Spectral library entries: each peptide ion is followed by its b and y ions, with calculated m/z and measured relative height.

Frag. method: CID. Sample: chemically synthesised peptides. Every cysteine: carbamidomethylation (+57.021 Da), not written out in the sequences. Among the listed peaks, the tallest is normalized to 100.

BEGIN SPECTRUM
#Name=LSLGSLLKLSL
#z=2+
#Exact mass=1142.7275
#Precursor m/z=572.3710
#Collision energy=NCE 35
mz Intensity Ion
201.123 19.4 b2
219.134 29.8 y2
287.202 0.6 y5++
314.207 5.9 b3
332.218 10.8 y3
371.229 12.3 b4
387.260 0.7 y7++
406.766 2.8 b8++
458.261 9.2 b5
460.313 52.1 y4
463.308 24.0 b9++
472.313 22.3 y9++
506.824 49.0 b10++
515.829 23.2 y10++
684.429 24.2 b7
686.481 35.6 y6
773.513 33.4 y7
812.524 44.4 b8
830.535 100.0 y8
925.608 62.2 b9
943.619 35.6 y9
1012.640 24.0 b10
1030.651 15.3 y10
END SPECTRUM

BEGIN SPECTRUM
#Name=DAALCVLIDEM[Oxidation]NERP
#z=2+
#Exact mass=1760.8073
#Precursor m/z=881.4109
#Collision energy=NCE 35
mz Intensity Ion
258.108 0.5 b3
272.172 2.9 y2
371.193 1.7 b4
401.214 1.9 y3
510.227 0.2 y8++
515.257 7.3 y4
531.223 2.7 b5
566.769 0.4 y9++
630.292 9.8 b6
662.293 6.3 y5
696.318 2.6 y11++
743.376 22.5 b7
752.860 3.0 y12++
788.379 2.2 y13++
791.335 20.8 y6
823.879 100.0 b14++
823.897 100.0 y14++
856.460 38.1 b8
906.362 39.1 y7
971.487 6.3 b9
1019.446 19.7 y8
1100.529 6.0 b10
1132.530 17.4 y9
1231.599 5.7 y10
1247.565 9.0 b11
1361.608 4.2 b12
1391.629 5.8 y11
1490.650 12.8 b13
1504.713 0.4 y12
1646.751 2.0 b14
1646.788 2.0 y14
END SPECTRUM

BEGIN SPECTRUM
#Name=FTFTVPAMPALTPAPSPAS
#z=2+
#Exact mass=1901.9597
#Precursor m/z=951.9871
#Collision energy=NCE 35
mz Intensity Ion
361.172 0.1 y4
396.192 0.9 b3
458.225 0.6 y5
497.239 1.3 b4
529.262 0.4 y6
596.308 11.5 b5
626.314 2.0 y7
693.361 0.3 b6
727.362 3.4 y8
764.398 0.9 b7
840.446 0.5 y9
895.438 8.7 b8
911.483 0.8 y10
992.491 0.5 b9
1008.536 20.5 y11
1063.528 0.5 b10
1139.577 1.8 y12
1176.612 2.8 b11
1210.614 0.9 y13
1277.660 3.1 b12
1307.666 100.0 y14
1374.713 0.4 b13
1406.735 1.2 y15
1445.750 2.1 b14
1507.782 0.9 y16
1629.834 1.5 b16
END SPECTRUM

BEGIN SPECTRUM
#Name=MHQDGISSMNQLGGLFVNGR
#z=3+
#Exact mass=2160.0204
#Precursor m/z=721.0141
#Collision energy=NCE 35
mz Intensity Ion
223.130 0.6 y4++
232.140 4.7 y2
269.107 1.9 b2
285.110 0.7 b5++
296.664 0.5 y5++
346.183 13.8 y3
353.206 0.9 y6++
385.169 0.2 b7++
397.165 2.0 b3
410.227 2.3 y8++
445.252 37.0 y4
466.769 6.3 y9++
494.205 2.4 b9++
512.192 3.3 b4
530.799 2.5 y10++
551.226 5.8 b10++
569.214 3.1 b5
587.820 11.5 y11++
592.320 63.1 y5
615.255 19.6 b11++
653.340 11.1 y12++
671.798 79.7 b12++
682.298 24.5 b6
696.856 11.1 y13++
700.308 24.9 b13++
705.404 17.5 y6
728.819 3.1 b14++
740.372 15.6 y14++
762.426 32.5 y7
769.330 6.7 b7
785.361 46.9 b15++
796.914 2.2 y15++
819.447 100.0 y8
825.425 3.2 y16++
856.362 6.7 b8
858.895 35.2 b16++
908.429 23.4 b17++
932.531 27.5 y9
946.968 1.8 y18++
965.451 12.2 b18++
987.402 7.8 b9
993.962 4.2 b19++
1015.497 3.5 y19++
1060.590 3.3 y10
1101.445 6.0 b10
1174.633 5.1 y11
1229.504 5.6 b11
1342.588 1.6 b12
1456.631 0.4 b14
1569.715 0.2 b15
END SPECTRUM

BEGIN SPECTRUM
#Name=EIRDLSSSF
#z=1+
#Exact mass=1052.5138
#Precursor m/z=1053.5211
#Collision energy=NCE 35
mz Intensity Ion
399.235 4.5 b3
514.262 10.7 b4
627.346 3.4 b5
714.378 3.1 b6
801.410 1.8 b7
811.394 2.6 y7
888.442 24.2 b8
924.479 100.0 y8
END SPECTRUM

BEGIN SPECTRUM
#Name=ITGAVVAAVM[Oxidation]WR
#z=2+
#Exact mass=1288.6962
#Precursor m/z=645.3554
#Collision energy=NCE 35
mz Intensity Ion
175.119 0.1 y1
215.139 2.0 b2
272.160 75.0 b3
343.198 3.9 b4
361.198 10.9 y2
375.192 0.7 y6++
442.266 14.0 b5
474.260 0.6 y8++
508.234 21.7 y3
538.289 2.6 y10++
541.334 15.6 b6
588.813 6.4 y11++
607.302 32.1 y4
678.339 30.3 y5
683.409 16.0 b8
749.376 100.0 y6
782.477 13.0 b9
848.445 50.5 y7
929.512 10.0 b10
947.513 13.1 y8
1018.550 69.1 y9
1075.572 5.1 y10
1115.592 6.6 b11
1176.619 2.3 y11
END SPECTRUM

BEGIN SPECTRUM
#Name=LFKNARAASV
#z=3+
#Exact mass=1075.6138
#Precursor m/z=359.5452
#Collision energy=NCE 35
mz Intensity Ion
118.086 4.1 y1
195.131 0.1 b3++
205.118 4.2 y2
252.150 0.3 y5++
252.152 0.3 b4++
261.160 3.3 b2
276.155 0.4 y3
287.669 1.3 y6++
287.671 1.3 b5++
347.193 1.3 y4
365.722 0.9 b6++
389.255 0.3 b3
401.240 2.8 b7++
408.738 6.1 y8++
436.759 12.9 b8++
480.275 100.0 b9++
482.272 12.0 y9++
503.294 1.0 y5
503.298 1.0 b4
574.331 0.2 y6
574.335 0.2 b5
688.374 0.1 y7
730.436 0.1 b6
END SPECTRUM

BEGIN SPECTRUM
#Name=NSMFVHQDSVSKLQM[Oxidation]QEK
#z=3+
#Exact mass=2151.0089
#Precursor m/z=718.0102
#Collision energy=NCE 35
mz Intensity Ion
202.082 0.7 b2
276.128 1.4 y4++
276.155 1.4 y2
333.123 14.0 b3
340.158 0.6 y5++
404.214 1.8 y3
460.747 4.5 y7++
480.191 7.6 b4
480.206 7.6 b8++
504.263 10.4 y8++
523.722 2.0 b9++
551.249 6.3 y4
573.256 4.1 b10++
579.260 7.5 b5
597.313 26.0 y10++
616.772 4.3 b11++
654.827 12.7 y11++
679.308 9.5 y5
737.361 5.8 b13++
787.386 74.3 y13++
792.392 15.7 y6
801.391 4.2 b14++
836.920 55.3 y14++
844.377 3.6 b7
910.454 100.0 y15++
920.487 5.6 y7
938.938 2.3 b16++
959.404 11.1 b8
975.974 51.6 y16++
1003.459 11.1 b17++
1007.519 8.1 y8
1019.490 4.5 y17++
1046.436 2.7 b9
1106.587 2.0 y9
1145.504 6.8 b10
1193.620 3.4 y10
1232.536 2.4 b11
1308.646 1.2 y11
1360.631 0.6 b12
1436.705 0.1 y12
1601.774 0.1 b14
END SPECTRUM

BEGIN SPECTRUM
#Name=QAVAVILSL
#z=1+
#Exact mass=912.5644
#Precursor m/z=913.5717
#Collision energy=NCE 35
mz Intensity Ion
299.171 3.9 b3
332.218 1.3 y3
370.208 8.6 b4
445.302 2.6 y4
469.277 19.8 b5
544.370 5.2 y5
582.361 56.5 b6
615.408 4.6 y6
695.445 99.1 b7
714.476 3.5 y7
782.477 100.0 b8
785.513 0.2 y8
END SPECTRUM

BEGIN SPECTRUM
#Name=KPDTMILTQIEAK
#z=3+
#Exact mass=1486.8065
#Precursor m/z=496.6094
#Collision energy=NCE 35
mz Intensity Ion
147.113 3.7 y1
171.095 0.8 b3++
174.100 0.1 y3++
218.150 49.3 y2
221.618 0.4 b4++
226.155 4.2 b2
287.139 1.7 b5++
294.671 3.5 y5++
341.182 2.3 b3
343.681 16.9 b6++
345.195 45.2 y6++
347.193 17.1 y3
400.223 68.0 b7++
401.737 39.1 y7++
442.230 18.9 b4
450.747 31.2 b8++
458.279 8.3 y8++
460.277 42.9 y4
514.776 20.2 b9++
523.799 1.1 y9++
571.318 33.5 b10++
573.270 44.0 b5
574.323 11.9 y10++
588.335 43.5 y5
635.839 33.3 b11++
671.358 95.8 b12++
680.363 7.0 y12++
686.354 87.9 b6
689.383 100.0 y6
799.438 25.2 b7
802.467 26.8 y7
900.486 3.7 b8
915.551 1.5 y8
1028.544 1.7 b9
1046.591 0.1 y9
1141.629 0.1 b10
END SPECTRUM

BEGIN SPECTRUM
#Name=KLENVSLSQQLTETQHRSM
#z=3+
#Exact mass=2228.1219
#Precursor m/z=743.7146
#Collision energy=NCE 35
mz Intensity Ion
237.090 1.9 y2
242.186 4.7 b2
243.140 1.7 b4++
265.629 4.6 y4++
336.190 3.2 b6++
371.229 3.2 b3
380.182 5.9 y6++
393.191 19.4 y3
436.248 3.3 b8++
485.272 7.2 b4
495.227 20.0 y8++
500.277 7.8 b9++
530.250 33.6 y4
564.306 18.0 b10++
584.340 18.1 b5
620.848 23.7 b11++
658.309 20.1 y5
671.372 25.1 b6
723.344 47.1 y12++
735.894 85.8 b13++
759.357 21.4 y6
784.456 26.4 b7
786.417 7.1 b14++
823.402 62.9 y14++
850.447 9.9 b15++
871.488 16.7 b8
872.936 13.7 y15++
888.399 21.9 y7
918.976 18.5 b16++
929.957 38.3 y16++
989.447 49.4 y8
994.479 100.0 y17++
999.547 17.4 b9
1040.543 3.5 b18++
1051.021 95.5 y18++
1102.531 13.5 y9
1127.605 9.8 b10
1230.590 7.6 y10
1240.690 4.4 b11
1341.737 4.9 b12
1358.648 5.3 y11
1445.680 1.3 y12
1470.780 0.6 b13
END SPECTRUM